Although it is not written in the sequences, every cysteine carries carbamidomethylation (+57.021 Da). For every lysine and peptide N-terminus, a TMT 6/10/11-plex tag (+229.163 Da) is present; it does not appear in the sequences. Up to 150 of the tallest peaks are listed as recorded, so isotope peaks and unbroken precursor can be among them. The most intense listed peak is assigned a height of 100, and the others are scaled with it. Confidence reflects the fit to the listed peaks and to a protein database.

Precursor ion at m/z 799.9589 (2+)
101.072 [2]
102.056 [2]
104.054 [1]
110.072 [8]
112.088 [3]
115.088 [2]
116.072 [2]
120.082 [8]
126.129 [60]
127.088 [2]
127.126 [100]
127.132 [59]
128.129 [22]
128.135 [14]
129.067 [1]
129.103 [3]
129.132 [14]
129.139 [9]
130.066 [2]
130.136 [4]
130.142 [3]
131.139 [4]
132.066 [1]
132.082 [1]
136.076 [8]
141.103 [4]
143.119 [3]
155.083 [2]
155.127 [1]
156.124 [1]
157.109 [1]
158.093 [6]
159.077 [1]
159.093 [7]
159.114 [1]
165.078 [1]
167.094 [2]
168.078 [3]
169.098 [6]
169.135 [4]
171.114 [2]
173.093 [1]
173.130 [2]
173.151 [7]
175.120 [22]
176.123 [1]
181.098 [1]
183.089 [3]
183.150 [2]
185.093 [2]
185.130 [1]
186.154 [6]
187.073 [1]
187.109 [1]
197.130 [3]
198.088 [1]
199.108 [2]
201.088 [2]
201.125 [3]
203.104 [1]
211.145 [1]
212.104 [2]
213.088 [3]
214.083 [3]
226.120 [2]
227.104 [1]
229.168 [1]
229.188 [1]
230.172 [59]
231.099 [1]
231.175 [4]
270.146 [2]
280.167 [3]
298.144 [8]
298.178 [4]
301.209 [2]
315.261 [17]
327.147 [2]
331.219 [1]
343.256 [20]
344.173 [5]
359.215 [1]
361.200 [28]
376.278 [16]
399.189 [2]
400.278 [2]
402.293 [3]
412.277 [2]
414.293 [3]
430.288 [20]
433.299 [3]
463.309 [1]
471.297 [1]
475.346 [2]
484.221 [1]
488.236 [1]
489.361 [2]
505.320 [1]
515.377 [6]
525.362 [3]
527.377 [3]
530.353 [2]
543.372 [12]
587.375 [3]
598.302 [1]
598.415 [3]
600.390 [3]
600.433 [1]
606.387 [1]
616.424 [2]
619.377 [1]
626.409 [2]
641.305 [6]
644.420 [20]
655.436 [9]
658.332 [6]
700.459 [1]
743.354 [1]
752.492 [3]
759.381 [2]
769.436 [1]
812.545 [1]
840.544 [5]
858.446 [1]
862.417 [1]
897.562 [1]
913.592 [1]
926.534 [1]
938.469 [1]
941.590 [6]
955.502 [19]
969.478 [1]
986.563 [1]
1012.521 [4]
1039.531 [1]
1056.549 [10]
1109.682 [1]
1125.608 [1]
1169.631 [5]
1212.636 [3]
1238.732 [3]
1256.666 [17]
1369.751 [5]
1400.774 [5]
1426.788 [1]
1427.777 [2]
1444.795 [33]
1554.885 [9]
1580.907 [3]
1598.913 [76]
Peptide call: LSITPVTPAEWR (confidence 0.99)
Error: +0.1 ppm; Intensity explained: 72%; Backbone bonds with an ion: 10 of 11; Measured neutral mass: 1597.903 Da; Order taken from the database: P8-A9
Interpreted peaks: 102.056 = imm. E; 112.088 = imm. R-NH3; 126.129 = reporter; 127.126 = reporter; 127.132 = reporter; 128.129 = reporter; 128.135 = reporter; 129.132 = reporter; 129.139 = reporter; 130.136 = reporter; 130.142 = reporter; 131.139 = reporter; 157.109 = y1-H2O; 158.093 = y1-NH3; 159.093 = imm. W; 175.120 = y1; 176.123 = y1 13C; 230.172 = intact tag; 231.175 = intact tag 13C; 270.146 = TPA internal; 280.167 = TPV-H2O internal; 298.178 = TPV internal; 315.261 = a1; 343.256 = b1; 344.173 = y2-NH3; 361.200 = y2; 399.189 = TPAE internal; 402.293 = a2; 412.277 = b2-H2O; 430.288 = b2; 484.221 = PAEW internal; 515.377 = a3; 525.362 = b3-H2O; 543.372 = b3; 616.424 = a4; 626.409 = b4-H2O; 641.305 = y5-NH3; 644.420 = b4; 658.332 = y5; 759.381 = y6; 812.545 = a6; 840.544 = b6; 858.446 = y7; 913.592 = a7; 938.469 = y8-NH3; 941.590 = b7; 955.502 = y8; 1039.531 = y9-NH3; 1056.549 = y9; 1109.682 = b9; 1169.631 = y10; 1238.732 = b10; 1256.666 = y11; 1598.913 = prec

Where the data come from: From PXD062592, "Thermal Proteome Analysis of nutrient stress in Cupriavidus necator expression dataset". In terms of species, the sample is from Cupriavidus necator H16. Digestion: trypsin. The instrument in this experiment was Q Exactive. Note that fragments of known charge are reported as if singly charged.